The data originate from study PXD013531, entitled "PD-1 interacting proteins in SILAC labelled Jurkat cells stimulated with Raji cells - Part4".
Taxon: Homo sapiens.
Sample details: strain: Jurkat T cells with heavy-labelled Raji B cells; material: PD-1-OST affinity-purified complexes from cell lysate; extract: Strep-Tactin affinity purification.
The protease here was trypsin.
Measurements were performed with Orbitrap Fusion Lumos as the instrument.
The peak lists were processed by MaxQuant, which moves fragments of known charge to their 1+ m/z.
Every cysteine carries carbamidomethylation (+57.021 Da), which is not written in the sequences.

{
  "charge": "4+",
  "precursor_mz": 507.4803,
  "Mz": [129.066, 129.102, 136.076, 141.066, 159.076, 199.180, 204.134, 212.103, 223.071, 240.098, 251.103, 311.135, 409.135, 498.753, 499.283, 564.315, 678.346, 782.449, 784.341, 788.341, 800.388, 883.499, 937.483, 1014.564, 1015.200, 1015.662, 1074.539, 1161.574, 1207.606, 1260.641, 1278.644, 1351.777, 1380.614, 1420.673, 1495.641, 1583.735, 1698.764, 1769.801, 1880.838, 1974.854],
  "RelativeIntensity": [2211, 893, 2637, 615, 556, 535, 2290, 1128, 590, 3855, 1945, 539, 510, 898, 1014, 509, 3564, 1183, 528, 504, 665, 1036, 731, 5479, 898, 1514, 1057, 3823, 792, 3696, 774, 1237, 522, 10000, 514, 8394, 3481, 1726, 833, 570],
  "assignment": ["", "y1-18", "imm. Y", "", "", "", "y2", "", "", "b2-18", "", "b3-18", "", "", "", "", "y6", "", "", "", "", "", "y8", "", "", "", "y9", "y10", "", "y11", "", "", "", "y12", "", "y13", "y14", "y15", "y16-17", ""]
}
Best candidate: EQADYCVSHMKPYVDGK
Confidence: secure
Modified residues: only the fixed ones; Calculated mass: 2025.8924 Da; Intensity explained: 64%; Cleavages seen: 10 of 16; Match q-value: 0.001; Protein: Spectrin alpha chain, non-erythrocytic 1 (SPTAN1, Q13813); Order not shown by the fragments: E1-Q2, M10-K11, P12-D15, G16-K17